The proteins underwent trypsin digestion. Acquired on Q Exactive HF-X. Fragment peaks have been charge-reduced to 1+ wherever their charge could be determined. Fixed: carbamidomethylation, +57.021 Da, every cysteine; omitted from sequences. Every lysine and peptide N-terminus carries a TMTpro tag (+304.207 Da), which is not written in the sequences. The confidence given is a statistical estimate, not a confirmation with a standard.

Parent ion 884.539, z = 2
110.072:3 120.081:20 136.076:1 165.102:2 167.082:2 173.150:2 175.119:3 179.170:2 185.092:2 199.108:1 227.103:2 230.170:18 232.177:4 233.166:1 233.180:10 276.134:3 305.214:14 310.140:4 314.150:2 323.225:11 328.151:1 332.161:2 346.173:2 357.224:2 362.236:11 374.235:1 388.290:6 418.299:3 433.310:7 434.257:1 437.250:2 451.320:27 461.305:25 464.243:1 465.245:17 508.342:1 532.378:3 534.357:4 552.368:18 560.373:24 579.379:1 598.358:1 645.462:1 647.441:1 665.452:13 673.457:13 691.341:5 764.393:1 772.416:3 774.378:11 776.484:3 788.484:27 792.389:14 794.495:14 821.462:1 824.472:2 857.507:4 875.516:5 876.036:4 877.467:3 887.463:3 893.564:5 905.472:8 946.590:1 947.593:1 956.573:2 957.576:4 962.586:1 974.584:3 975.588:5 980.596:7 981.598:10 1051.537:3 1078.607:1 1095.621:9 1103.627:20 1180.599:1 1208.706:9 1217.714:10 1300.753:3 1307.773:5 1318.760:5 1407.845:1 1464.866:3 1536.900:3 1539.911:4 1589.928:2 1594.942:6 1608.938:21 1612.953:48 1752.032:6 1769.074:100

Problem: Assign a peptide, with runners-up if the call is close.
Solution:
  GVVLDSVELTK (0.99)

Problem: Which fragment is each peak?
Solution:
| m/z | ion |
|---|---|
| 788.484 | b5 |
| 451.320 | y1 |
| 461.305 | b2 |
| 560.373 | b3 |
| 1103.627 | b8 |
| 552.368 | y2 |
| 305.214 | tag ion |
| 794.495 | y4 |
| 665.452 | y3 |
| 673.457 | b4 |
| 362.236 | b1 |
| 1095.621 | y7 |
| 1208.706 | y8 |
| 980.596 | y6 |
| 433.310 | a2 |
| 875.516 | b6 |
| 893.564 | y5 |
| 1307.773 | y9 |
| 534.357 | y2-H2O |
| 857.507 | b6-H2O |
| 532.378 | a3 |
| 974.584 | b7 |
| 776.484 | y4-H2O |
| 956.573 | b7-H2O |
| 962.586 | y6-H2O |
| 645.462 | a4 |
| 946.590 | a7 |
| 647.441 | y3-H2O |

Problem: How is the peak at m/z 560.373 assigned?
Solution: That peak, m/z 560.373, is b3: the first 3 residues (GVV), charge 1+.

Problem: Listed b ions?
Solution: b1, b2, b3, b4, b5, b6, b7 and b8.

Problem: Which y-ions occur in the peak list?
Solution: y1, y2, y3, y4, y5, y6, y7, y8 and y9.